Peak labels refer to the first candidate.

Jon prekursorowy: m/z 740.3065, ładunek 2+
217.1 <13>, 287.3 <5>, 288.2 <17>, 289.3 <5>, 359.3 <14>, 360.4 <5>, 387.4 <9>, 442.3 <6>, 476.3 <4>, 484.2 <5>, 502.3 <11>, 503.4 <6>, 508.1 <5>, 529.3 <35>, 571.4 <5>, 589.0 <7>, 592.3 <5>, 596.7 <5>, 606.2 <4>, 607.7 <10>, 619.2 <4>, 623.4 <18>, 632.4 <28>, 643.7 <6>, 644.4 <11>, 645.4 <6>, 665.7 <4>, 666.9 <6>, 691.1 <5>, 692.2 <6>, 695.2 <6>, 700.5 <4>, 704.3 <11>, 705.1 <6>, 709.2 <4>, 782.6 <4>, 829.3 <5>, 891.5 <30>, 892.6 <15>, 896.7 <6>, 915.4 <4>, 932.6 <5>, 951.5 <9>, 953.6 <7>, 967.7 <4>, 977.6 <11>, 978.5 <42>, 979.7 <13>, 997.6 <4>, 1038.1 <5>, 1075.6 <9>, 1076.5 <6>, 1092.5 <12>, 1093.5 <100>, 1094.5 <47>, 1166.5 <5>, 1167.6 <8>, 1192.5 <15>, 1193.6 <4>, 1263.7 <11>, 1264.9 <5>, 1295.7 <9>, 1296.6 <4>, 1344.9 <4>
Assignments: 442.3 [y_3 +QER(+10)], 529.3 [y_4 +S], 644.4 [y_5 +D], 891.5 [y_7 +C(cam)S], 978.5 [y_8 +S], 1093.5 [y_9 +D], 1192.5 [y_10 +V], 1263.7 [y_11 +A], 632.4 [y_11 2+], 217.1 [b_2 +SE], 288.2 [b_3 +A], 387.4 [b_4 +V], 502.3 [b_5 +D], 951.5 [b_9], 1166.5 [b_11 +SQ], 1295.7 [b_12 +E], 1075.6 [y_9-H2O], 623.4 [y_11-H2O 2+], 484.2 [b_5-H2O], 571.4 [b_6-H2O], 359.3 [a_4], 645.4 [y_5 iso1], 892.6 [y_7 iso1], 979.7 [y_8 iso1], 1094.5 [y_9 iso1], 1193.6 [y_10 iso1], 1264.9 [y_11 iso1], 1296.6 [b_12 iso1]
Plausible peptides:
* SEAVDSC(cam)SDSQER(+10) - near certain, 99%
Calculated monoisotopic mass: 1478.5819 Da | Mass error: +11.2 ppm | Cleavages seen: 10 of 12 | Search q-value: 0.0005 | Protein's organism: Mus musculus | Measured neutral mass: 1478.598 Da | Stretches of unproven order: S1-E2, C7-S8

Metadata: This one is from Mus musculus. The sample: material: embryonic stem cells; silac mix: empty vector IP (light) vs Tet1 FLAG IP (heavy). Digested with trypsin. MS/MS on LTQ Orbitrap Velos, fragmentation by CID. Expect fragment mass errors of up to 0.5 m/z.